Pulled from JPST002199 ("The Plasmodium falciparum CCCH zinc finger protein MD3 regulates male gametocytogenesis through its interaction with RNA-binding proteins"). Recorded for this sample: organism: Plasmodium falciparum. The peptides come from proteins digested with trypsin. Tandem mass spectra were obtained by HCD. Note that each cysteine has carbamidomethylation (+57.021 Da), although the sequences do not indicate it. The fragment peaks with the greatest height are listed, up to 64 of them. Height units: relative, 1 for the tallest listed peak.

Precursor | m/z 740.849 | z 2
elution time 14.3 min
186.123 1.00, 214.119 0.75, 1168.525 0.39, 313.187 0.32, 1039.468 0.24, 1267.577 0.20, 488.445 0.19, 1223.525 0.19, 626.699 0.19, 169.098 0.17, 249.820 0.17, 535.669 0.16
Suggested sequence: NVVENKNDEYEK
Estimated confidence: 0.90
Elemental formula: C62H97N17O25 | Cleavages seen: 3 of 11 | Measured neutral mass: 1479.683 Da | Stretches of unproven order: N1-V2, N5-K12
Fragment annotation: 186.123 a2; 214.119 b2; 313.187 b3; 1039.468 y8; 1267.577 y10